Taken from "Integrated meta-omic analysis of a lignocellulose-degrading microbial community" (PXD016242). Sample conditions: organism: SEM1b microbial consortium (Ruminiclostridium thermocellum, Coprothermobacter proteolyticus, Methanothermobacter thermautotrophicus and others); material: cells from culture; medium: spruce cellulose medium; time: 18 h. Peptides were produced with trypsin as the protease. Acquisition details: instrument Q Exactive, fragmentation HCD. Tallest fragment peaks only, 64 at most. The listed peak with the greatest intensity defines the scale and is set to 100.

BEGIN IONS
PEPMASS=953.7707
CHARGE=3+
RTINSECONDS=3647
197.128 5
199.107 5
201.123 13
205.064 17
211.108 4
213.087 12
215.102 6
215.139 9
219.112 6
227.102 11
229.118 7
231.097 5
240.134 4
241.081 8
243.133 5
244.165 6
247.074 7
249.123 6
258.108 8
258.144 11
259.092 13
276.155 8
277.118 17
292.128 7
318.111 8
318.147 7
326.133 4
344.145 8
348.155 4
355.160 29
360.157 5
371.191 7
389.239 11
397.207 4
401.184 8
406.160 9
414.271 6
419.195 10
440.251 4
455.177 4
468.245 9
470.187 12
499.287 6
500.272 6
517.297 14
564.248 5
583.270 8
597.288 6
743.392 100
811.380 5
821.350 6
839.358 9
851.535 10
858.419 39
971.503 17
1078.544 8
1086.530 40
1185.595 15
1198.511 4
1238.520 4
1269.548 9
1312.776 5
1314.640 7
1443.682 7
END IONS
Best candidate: GM(ox)LTYQEIMDAFEEVDIDPEQIEK
P(correct): 0.99
Competing matches: none
Formula: C124H191N27O46S2 | Monoisotopic mass: 2858.2878 Da | Bond coverage: 16 of 23 | From protein: RNA polymerase sigma factor SigA (sigA, A3DDV0) | Observed mass: 2858.290 Da | Stretches of unproven order: G1-M2, Y5-E7, I8-D10, P19-E20, E23-K24
Assignments: 276.16 (y2); 389.24 (y3); 517.30 (y4); 743.39 (y6); 858.42 (y7); 971.50 (y8); 1086.53 (y9); 1185.60 (y10); 1314.64 (y11); 1443.68 (y12); 205.06 (b2); 318.15 (b3); 419.20 (b4); 839.36 (b7); 1198.51 (b10); 1269.55 (b11); 258.14 (y2-H2O); 499.29 (y4-H2O); 500.27 (y4-NH3); 401.18 (b4-H2O); 564.25 (b5-H2O); 821.35 (b7-H2O); 197.13 (internal LT-H2O); 199.11 (internal PE-CO); 201.12 (internal EV-CO); 211.11 (internal EV-H2O); 213.09 (internal DP); 215.10 (internal VD); 215.14 (internal LT); 219.11 (internal AF); 227.10 (internal PE); 229.12 (internal EV); 231.10 (internal EE-CO); 241.08 (internal EE-H2O); 243.13 (internal EI); 247.07 (internal MD); 249.12 (internal FE-CO); 258.11 (internal QE); 259.09 (internal EE); 277.12 (internal FE); 292.13 (internal YQ); 318.11 (internal MDA); 326.13 (internal EVD-H2O); 344.15 (internal EVD); 348.16 (internal AFE); 355.16 (internal PEQ); 360.16 (internal IMD); 371.19 (internal QEI); 406.16 (internal FEE); 468.25 (internal PEQI); 470.19 (internal DPEQ); 597.29 (internal PEQIE)